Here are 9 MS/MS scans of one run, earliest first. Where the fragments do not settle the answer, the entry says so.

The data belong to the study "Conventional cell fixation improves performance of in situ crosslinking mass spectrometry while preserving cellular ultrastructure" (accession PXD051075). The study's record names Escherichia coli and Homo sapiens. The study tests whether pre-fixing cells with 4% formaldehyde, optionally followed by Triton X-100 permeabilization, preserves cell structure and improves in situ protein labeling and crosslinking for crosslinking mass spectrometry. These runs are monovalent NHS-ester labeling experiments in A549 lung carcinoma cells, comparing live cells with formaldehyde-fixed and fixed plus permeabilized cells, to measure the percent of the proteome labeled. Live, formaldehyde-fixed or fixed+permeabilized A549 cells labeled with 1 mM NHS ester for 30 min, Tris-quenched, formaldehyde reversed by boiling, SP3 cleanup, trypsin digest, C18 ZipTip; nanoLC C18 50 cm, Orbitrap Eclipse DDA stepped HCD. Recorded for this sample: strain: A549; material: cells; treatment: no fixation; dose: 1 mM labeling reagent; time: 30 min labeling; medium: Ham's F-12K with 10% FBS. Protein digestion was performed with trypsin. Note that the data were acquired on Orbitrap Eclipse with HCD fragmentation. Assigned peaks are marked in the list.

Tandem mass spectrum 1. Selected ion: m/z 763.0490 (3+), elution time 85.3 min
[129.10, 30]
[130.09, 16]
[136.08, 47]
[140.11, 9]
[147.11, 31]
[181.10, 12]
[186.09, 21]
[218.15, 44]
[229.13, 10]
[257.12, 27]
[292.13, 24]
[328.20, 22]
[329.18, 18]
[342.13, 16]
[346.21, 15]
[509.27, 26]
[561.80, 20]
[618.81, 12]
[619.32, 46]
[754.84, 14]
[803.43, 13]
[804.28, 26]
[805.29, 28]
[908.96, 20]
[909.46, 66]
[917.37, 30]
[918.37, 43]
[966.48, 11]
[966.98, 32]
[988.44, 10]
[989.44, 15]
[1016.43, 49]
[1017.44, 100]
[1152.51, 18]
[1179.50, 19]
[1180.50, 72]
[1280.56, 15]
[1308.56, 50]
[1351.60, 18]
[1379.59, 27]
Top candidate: no peptide assigned
Precursor neutral mass: 2286.125 Da

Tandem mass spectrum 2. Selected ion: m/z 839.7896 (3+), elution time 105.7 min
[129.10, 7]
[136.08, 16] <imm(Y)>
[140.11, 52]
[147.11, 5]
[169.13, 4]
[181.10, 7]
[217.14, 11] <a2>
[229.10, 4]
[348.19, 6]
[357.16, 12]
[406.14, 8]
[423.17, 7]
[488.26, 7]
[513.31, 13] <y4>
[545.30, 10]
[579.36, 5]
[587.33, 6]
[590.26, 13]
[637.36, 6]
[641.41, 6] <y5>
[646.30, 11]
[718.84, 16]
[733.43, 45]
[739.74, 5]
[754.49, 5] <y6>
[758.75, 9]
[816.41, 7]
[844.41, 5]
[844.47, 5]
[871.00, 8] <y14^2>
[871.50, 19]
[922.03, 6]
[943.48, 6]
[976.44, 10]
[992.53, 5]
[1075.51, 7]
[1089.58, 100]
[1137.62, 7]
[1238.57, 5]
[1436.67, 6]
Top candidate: IMGPNYTPGKK[Propionyl]EDLYLKPIQR
Chance of being right: 20%
Next best: IMGPNYTPGK[Propionyl]KEDLYLKPIQR, probability 15%
Precursor neutral mass: 2516.347 Da

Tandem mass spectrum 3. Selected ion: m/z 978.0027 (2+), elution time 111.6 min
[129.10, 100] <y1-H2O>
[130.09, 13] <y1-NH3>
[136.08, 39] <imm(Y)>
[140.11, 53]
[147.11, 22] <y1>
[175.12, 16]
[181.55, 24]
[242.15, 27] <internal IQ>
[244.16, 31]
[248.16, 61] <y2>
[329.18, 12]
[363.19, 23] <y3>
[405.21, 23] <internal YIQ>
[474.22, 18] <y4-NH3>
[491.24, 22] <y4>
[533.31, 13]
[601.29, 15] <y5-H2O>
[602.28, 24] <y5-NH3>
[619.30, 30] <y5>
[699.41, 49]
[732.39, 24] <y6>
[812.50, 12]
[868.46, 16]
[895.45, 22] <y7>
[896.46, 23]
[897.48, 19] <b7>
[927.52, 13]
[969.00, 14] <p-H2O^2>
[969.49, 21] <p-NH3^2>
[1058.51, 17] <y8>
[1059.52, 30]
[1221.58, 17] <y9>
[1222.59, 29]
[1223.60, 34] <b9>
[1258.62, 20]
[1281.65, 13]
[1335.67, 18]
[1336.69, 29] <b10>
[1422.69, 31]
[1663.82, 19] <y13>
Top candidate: KYGK[Carbamidomethyl]SLYYYIQQDTK
Chance of being right: 70%
Next best: none
Precursor neutral mass: 1953.991 Da

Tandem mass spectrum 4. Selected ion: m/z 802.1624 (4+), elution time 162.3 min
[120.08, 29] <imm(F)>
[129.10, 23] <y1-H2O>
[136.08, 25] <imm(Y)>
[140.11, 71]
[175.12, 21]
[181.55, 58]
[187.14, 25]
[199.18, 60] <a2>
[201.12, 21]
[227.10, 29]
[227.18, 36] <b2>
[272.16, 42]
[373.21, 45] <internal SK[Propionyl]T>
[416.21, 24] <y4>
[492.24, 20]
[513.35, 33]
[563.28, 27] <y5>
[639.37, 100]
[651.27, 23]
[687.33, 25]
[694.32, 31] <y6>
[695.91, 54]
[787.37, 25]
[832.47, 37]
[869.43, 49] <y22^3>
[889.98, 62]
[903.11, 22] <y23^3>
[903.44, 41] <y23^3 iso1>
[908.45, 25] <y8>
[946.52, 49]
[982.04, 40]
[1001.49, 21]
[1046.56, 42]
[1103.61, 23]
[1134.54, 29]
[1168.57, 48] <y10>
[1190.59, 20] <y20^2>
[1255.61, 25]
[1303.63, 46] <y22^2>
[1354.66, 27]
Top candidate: LLSK[Propionyl]TPELNLDQFHDKTPYTIMFGPDK as its M+1 isotope
Chance of being right: 40%
Next best: none
Precursor neutral mass: 3204.620 Da (M+1 peak)

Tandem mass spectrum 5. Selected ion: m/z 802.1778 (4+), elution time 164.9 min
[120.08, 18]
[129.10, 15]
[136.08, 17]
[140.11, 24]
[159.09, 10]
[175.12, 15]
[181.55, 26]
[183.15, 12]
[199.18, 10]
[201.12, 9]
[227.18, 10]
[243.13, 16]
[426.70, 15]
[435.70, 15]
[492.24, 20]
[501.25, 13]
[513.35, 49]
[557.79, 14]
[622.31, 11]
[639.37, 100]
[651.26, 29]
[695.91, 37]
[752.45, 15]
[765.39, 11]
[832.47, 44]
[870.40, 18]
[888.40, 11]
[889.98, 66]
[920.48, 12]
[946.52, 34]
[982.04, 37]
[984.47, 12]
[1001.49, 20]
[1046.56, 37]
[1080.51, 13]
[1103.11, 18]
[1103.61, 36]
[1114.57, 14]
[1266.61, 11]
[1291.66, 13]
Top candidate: no reliable match
Precursor neutral mass: 3204.682 Da

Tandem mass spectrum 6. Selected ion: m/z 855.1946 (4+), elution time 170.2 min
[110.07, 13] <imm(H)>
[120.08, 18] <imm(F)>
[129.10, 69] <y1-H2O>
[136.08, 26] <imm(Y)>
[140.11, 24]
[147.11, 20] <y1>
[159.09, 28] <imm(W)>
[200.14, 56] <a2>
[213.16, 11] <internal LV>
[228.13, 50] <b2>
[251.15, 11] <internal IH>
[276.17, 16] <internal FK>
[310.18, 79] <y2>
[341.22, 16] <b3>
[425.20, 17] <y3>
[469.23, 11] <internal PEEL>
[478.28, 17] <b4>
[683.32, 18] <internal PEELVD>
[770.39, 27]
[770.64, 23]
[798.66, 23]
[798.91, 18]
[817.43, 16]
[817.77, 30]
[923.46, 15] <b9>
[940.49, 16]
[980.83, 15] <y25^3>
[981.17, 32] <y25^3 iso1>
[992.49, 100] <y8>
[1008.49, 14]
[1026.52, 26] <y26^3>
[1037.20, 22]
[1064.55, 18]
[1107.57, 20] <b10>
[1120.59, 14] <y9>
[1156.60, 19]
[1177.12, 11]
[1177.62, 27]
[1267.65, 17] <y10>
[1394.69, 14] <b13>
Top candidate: NIIHGSDSVK[Propionyl]SAEKEISLWFKPEELVDYK
Chance of being right: 30%
Next best: NIIHGSDSVKSAEK[Propionyl]EISLWFKPEELVDYK, probability 5%
Precursor neutral mass: 3416.749 Da

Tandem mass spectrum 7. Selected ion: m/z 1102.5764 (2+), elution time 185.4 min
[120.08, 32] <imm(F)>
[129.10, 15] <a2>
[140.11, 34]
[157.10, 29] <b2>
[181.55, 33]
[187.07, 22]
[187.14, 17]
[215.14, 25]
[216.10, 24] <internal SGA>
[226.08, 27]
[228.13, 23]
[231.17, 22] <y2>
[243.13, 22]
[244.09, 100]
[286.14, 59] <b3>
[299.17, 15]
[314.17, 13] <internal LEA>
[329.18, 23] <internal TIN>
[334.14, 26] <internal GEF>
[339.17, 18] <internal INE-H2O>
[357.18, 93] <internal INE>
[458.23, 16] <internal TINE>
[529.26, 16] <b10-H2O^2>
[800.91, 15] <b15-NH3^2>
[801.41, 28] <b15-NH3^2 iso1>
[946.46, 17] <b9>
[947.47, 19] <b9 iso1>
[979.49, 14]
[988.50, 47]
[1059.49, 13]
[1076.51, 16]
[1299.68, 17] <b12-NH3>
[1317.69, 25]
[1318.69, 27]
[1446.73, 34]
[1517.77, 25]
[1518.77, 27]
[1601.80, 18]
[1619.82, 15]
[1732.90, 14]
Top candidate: VGEFSGANK[Propionyl]EKLEATINELV
Chance of being right: 35%
Next best: none
Precursor neutral mass: 2203.138 Da

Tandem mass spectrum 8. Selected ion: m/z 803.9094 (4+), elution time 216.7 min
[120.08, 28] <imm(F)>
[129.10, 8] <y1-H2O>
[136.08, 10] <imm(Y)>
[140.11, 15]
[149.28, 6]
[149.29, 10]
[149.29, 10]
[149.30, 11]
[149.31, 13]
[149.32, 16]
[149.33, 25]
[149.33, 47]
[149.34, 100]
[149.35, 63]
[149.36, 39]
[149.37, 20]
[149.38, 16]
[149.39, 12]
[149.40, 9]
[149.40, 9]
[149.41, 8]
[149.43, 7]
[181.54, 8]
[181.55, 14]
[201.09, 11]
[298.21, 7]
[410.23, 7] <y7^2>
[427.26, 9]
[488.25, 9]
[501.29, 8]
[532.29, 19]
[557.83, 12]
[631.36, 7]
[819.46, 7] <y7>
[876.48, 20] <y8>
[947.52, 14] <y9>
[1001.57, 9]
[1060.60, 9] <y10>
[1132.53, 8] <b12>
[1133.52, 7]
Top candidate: GYADSPSK[Propionyl]AGAAPYVQAFDSLLAGPVAEYLK
Chance of being right: 30%
Next best: none
Precursor neutral mass: 3211.608 Da

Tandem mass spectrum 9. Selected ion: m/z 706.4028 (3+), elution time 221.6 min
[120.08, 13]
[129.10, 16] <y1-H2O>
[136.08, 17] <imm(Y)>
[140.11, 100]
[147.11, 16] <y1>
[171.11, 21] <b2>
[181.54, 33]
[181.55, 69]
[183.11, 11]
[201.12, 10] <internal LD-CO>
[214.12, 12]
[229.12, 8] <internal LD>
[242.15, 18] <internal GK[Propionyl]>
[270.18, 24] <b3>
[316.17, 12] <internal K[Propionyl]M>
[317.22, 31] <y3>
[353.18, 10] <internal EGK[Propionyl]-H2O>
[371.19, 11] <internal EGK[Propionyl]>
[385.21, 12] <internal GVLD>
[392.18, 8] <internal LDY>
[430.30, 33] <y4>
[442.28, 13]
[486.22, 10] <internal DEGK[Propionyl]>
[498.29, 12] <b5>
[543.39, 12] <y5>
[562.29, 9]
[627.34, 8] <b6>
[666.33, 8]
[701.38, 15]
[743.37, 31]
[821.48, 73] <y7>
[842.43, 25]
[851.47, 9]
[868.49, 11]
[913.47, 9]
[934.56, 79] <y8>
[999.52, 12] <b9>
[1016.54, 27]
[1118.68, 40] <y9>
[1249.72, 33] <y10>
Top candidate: IGVLDEGK[Propionyl]MK[Propionyl]LDYILGLK
Chance of being right: 90%
Next best: none
Formula: C98H165N21O28S; Calculated mass: 2116.1854 Da; Intensity explained: 57%; Precursor neutral mass: 2116.187 Da; Stretches of unproven order: I1-G2, L4-D5, G7-K8, D12-Y13, G16-L17